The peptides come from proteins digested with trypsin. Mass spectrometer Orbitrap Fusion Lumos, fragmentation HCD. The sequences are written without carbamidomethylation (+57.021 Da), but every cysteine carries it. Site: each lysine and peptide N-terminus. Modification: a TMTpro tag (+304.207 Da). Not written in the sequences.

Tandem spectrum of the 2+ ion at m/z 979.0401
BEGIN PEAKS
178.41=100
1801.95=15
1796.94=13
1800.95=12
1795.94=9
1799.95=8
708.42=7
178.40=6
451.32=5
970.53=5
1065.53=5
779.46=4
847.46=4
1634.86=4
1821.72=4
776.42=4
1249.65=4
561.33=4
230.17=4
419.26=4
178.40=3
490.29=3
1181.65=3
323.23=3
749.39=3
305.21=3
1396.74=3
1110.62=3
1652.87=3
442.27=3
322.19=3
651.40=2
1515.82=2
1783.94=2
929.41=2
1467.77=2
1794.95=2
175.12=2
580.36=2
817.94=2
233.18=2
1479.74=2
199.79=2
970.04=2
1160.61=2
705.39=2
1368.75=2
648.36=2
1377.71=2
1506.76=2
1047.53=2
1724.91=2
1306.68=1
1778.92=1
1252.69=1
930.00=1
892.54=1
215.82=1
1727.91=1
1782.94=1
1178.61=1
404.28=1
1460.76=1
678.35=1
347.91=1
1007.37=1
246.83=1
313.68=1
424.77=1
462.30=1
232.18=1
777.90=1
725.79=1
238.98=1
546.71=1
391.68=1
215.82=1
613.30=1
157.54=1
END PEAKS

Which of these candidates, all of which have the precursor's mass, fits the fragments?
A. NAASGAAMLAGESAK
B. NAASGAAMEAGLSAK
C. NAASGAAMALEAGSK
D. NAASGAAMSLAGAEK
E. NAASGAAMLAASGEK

D
Count the b and y ions that match: 14 for A, 14 for B, 14 for C, 24 for D and 16 for E.

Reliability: 99%
Interpreted peaks: 451.32 y1 +K | 580.36 y2 +E | 651.40 y3 +A | 708.42 y4 +G | 779.46 y5 +A | 892.54 y6 +L | 1110.62 y8 +MS | 1181.65 y9 +A | 1252.69 y10 +A | 1396.74 y12 +SG | 1467.77 y13 +A | 419.26 b1 +N | 490.29 b2 +A | 561.33 b3 +A | 648.36 b4 +S | 705.39 b5 +G | 776.42 b6 +A | 847.46 b7 +A | 1065.53 b9 +MS | 1178.61 b10 +L | 1249.65 b11 +A | 1306.68 b12 +G | 1377.71 b13 +A | 1506.76 b14 +E | 1047.53 b9-H2O | 1160.61 b10-H2O | 462.30 a2 | 970.04 precursor-H2O^2 | 970.53 precursor-NH3^2 | 305.21 cleaved tag